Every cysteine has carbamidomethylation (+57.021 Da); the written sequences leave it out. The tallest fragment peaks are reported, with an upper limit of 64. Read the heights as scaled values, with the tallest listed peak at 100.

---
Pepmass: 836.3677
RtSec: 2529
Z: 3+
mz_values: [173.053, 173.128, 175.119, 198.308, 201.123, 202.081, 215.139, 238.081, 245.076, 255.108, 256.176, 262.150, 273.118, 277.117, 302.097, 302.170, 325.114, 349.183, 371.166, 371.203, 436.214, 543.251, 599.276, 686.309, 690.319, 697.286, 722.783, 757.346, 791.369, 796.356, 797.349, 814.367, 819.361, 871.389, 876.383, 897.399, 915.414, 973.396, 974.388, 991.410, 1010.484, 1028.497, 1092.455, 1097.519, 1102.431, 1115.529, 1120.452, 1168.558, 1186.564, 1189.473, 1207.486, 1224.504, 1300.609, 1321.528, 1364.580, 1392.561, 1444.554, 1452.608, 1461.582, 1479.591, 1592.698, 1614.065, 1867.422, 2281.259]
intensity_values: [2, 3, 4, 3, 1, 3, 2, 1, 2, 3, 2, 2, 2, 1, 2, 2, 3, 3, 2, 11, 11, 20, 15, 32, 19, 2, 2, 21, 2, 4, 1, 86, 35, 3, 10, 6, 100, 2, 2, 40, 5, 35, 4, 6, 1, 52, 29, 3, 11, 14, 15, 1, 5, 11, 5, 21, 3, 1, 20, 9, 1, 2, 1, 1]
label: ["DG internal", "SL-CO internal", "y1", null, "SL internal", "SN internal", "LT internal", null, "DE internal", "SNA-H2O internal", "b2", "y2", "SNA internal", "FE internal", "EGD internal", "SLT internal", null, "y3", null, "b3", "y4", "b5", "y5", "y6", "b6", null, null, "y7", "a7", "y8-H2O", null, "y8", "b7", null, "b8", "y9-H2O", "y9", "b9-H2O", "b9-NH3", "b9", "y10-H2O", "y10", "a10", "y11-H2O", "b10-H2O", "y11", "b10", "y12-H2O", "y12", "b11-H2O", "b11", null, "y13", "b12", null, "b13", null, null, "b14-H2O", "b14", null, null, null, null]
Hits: {"RVDGDFEGDESNASLTGASYSSSR": "high"}
Modifications: none
Formula: C101H155N31O44
Calculated monoisotopic mass: 2506.0844 Da
Error: -1.3 ppm
Intensity explained: 95%
Organism: Schistosoma mansoni
Precursor neutral mass: 2506.081 Da
Order not shown by the fragments: R1-V2, G4-D5

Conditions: The specimen is from Schistosoma mansoni. Conditions of this sample: material: esophageal fragment of adult worm; time: adult, 45 days after mouse infection. Digestion enzyme: trypsin. Acquisition instrument: Q Exactive HF.